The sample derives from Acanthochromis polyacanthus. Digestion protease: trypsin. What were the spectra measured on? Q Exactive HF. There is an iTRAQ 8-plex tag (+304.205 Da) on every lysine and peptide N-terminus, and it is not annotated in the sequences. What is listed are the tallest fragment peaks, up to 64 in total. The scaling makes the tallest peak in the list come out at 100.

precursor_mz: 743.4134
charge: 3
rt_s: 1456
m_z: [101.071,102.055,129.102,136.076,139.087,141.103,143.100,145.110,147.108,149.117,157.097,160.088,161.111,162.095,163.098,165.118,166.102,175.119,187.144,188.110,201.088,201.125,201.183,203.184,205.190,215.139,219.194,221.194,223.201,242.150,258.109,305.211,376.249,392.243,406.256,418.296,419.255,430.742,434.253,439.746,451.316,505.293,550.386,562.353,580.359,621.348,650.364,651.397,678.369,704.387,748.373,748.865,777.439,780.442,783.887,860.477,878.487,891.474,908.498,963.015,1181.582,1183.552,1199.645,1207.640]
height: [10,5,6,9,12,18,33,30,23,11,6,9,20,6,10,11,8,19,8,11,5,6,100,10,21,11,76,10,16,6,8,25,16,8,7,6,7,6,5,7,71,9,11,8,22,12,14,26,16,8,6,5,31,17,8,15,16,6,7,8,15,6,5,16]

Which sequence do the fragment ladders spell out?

Precursor m/z 743.4134, charge 3+, neutral mass 2227.218 Da.

Starting from water plus a proton (19.018), the y series reads from the C-terminus:
y1 451.316: +432.298 = K(+304.21)
y2 580.359: +129.043 = E
y3 651.397: +71.038 = A
y4 780.442: +129.045 = E
y5 908.498: +128.056 = Q
Last y ion to whole peptide (MH+): 1319.73 = residues left unassigned

We read the b series from the N-terminus, starting from a proton (1.007):
b1 392.243: +391.236 = S with the terminal +304.21
b3 621.348: +229.105 = maybe Q + T; order not shown
b4 678.369: +57.021 = G
b5 777.439: +99.070 = V
b6 878.487: +101.048 = T
b? 1207.640: +329.153 = residues left unassigned

Between the cleavages of b 1207.640 and y 908.498, by the precursor mass: 113.09 = L/I

These steps get as far as S<229.105>GVT<329.153>LQEAEK, leaving the gaps open. L stands for leucine or isoleucine, which have the same mass.

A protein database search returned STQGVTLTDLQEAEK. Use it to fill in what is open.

TQ weighs 229.106, for the gap of 229.105.
LTD weighs 329.159, for the gap of 329.153.
Calculated mass 2227.216 Da; observed 2227.218 Da.

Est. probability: 0.99
Labelled peaks:
m/z 451.316: y1
m/z 580.359: y2
m/z 651.397: y3
m/z 780.442: y4
m/z 908.498: y5
m/z 392.243: b1
m/z 621.348: b3
m/z 678.369: b4
m/z 777.439: b5
m/z 878.487: b6
m/z 1207.640: b9
m/z 562.353: y2-H2O
m/z 891.474: y5-NH3
m/z 860.477: b6-H2O
m/z 101.071: imm(Q)
m/z 102.055: imm(E)
m/z 305.211: intact tag